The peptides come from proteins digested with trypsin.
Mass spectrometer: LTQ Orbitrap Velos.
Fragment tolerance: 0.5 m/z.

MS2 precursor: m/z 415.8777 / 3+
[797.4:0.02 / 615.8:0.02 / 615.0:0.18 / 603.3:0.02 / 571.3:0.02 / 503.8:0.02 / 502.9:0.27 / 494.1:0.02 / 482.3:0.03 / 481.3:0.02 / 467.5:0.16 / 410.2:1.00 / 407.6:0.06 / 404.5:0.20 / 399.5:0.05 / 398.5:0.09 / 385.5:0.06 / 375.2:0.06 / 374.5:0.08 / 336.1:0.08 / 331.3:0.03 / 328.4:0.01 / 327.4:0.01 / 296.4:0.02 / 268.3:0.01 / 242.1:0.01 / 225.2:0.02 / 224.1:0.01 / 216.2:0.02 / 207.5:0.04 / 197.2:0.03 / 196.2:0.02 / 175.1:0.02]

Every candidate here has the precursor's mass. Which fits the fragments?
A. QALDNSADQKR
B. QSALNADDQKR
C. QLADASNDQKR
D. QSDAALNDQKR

C, namely QLADASNDQKR. Count the b and y ions that match: 4 for A, 3 for B, 7 for C and 3 for D.

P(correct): 99%
Peaks accounted for: 502.9 [y9^2], 467.5 [y8^2], 374.5 [y6^2], 482.3 [b5-NH3], 797.4 [b8-H2O], 225.2 [b2-NH3], 481.3 [b5-H2O], 216.2 [y3^2], 242.1 [b2]